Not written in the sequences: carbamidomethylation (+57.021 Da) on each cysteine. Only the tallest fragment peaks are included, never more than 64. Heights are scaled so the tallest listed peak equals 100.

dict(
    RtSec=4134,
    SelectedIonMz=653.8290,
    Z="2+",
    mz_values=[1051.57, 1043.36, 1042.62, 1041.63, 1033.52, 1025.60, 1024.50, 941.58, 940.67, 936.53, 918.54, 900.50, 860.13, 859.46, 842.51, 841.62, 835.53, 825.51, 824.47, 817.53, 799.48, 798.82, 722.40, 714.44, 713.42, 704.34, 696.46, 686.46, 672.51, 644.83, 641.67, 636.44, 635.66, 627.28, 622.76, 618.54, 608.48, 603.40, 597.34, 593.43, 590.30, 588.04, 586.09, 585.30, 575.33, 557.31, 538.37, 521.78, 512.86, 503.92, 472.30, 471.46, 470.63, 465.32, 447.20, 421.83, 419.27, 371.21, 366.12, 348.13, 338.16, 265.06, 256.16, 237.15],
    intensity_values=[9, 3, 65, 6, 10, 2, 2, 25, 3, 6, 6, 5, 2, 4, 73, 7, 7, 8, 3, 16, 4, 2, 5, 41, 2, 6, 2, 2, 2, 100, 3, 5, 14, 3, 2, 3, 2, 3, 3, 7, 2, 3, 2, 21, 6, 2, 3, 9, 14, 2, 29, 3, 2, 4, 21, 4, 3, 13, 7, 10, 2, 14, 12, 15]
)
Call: TYTVQELTDAR[Label:13C(6)15N(4)]
P(correct): 99%
Other contenders: none found
Formula: C49[13C]6H89N11[15N]4O21 | Calculated mass: 1305.6440 Da | Precursor error: -0.4 ppm | Share of listed intensity explained: 84% | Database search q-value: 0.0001 | Protein: Aspartate-semialdehyde dehydrogenase (asd, A0A0H3KGC8) | Order taken from the database: A10-R11
Explained peaks: 644.83 precursor-H2O²⁺; 842.51 y7; 1042.62 y9; 714.44 y6; 472.30 y4; 941.58 y8; 447.20 b4-H2O; 585.30 y5; 817.53 b7-H2O; 237.15 a2; 265.06 b2; 512.86 y9-H2O²⁺; 371.21 y3; 256.16 y2; 1033.52 b9-H2O; 348.13 b3-H2O; 521.78 y9²⁺; 1051.57 b9; 825.51 y7-NH3; 835.53 b7; 593.43 b5; 575.33 b5-H2O; 936.53 b8; 918.54 b8-H2O; 704.34 b6-H2O; 722.40 b6; 465.32 b4; 421.83 y7²⁺; 603.40 y10²⁺; 471.46 y8²⁺; 824.47 y7-H2O; 1025.60 y9-NH3; 338.16 a3; 696.46 y6-H2O

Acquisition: The analysed material came from Staphylococcus aureus subsp. aureus str. Newman. Proteins were subjected to digestion with trypsin. Fragmentation was carried out by CID. Expect fragment mass errors of up to 0.5 m/z.